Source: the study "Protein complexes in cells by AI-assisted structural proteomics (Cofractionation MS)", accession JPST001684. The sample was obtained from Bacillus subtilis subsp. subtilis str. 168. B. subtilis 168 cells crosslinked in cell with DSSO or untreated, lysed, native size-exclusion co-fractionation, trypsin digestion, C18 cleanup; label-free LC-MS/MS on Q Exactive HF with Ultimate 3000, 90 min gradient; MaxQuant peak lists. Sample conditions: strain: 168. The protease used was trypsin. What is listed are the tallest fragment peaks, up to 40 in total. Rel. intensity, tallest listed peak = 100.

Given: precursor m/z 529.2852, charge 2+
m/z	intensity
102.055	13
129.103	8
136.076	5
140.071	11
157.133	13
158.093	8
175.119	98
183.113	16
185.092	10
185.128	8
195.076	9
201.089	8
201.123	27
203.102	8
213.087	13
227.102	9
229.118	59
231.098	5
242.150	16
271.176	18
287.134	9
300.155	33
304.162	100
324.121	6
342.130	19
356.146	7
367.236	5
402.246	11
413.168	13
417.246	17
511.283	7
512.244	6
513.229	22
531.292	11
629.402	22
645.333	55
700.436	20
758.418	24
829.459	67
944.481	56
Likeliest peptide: IDALNENLR (99%)
Calculated mass: 1056.5564 Da | Intensity explained: 58% | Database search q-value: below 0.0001
Fragment assignments: y(1) (175.119); y(3) (402.246); y(4) (531.292); y(5) (645.333); y(6) (758.418); y(7) (829.459); y(8) (944.481); b(2) (229.118); b(3) (300.155); y(1)-NH3 (158.093); y(2)-NH3 (271.176); a(2) (201.123); internal AL-CO (157.133); internal AL (185.128); Imm-E (102.055)